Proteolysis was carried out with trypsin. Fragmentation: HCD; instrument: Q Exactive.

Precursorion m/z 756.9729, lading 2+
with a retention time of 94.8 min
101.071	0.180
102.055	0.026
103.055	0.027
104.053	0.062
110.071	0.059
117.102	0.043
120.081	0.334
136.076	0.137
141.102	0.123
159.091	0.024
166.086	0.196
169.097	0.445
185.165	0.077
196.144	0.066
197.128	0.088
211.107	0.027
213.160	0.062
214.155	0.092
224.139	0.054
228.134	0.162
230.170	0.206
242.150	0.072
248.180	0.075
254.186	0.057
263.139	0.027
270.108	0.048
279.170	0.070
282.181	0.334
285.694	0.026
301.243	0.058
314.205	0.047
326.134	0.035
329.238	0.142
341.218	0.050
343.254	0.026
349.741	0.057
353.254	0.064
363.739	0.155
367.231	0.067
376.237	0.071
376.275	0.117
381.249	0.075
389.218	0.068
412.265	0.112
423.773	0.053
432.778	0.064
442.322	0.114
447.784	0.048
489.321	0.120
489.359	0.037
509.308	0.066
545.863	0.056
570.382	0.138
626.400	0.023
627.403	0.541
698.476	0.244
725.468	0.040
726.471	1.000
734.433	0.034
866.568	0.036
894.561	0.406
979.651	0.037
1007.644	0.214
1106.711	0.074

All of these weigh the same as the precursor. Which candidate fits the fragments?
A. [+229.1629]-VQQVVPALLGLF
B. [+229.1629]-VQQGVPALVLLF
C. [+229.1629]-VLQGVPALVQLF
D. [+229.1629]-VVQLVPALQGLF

Candidate C: [+229.1629]-VLQGVPALVQLF.

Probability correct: 99%
Peaks accounted for: 166.086 (y1), 279.170 (y2), 329.238 (b1), 442.322 (b2), 570.382 (b3), 627.403 (b4), 726.471 (b5), 894.561 (b7), 1007.644 (b8), 1106.711 (b9), 389.218 (y3-H2O), 301.243 (a1), 698.476 (a5), 866.568 (a7), 979.651 (a8), 141.102 (int PA-CO), 169.097 (int PA), 185.165 (int LV-CO), 197.128 (int VP), 213.160 (int LV), 214.155 (int LQ-CO), 228.134 (int VQ), 242.150 (int LQ), 282.181 (int PAL), 341.218 (int LVQ), 381.249 (int VPAL), 509.308 (int PALVQ), 101.071 (immonium Q), 120.081 (immonium F), 230.170 (whole tag)